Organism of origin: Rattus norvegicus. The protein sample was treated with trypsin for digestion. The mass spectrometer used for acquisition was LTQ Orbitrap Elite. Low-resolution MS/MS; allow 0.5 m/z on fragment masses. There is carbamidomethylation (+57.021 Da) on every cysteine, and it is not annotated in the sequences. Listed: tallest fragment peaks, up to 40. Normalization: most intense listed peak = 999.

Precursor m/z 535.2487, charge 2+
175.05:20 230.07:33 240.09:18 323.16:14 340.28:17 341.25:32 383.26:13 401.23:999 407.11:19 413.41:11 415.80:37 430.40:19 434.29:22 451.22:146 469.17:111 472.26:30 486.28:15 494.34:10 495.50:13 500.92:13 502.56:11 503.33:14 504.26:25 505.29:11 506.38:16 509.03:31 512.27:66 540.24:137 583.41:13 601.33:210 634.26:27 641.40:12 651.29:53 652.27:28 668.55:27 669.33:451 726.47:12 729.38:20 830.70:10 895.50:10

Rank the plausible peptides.
* [Gln->pyro-Glu]-QQTQAEPER | 0.99

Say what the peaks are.
341.25: b3+, 401.23: y3+, 415.80: y7++, 451.22: b4-H2O+, 469.17: b4+, 540.24: b5+, 601.33: y5+, 651.29: b6-H2O+, 669.33: b6+, 729.38: y6+

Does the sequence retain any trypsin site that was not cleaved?
It has none.

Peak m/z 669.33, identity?
m/z 669.33 is labelled b6+, which refers to the first 6 residues (QQTQAE), charge 1+.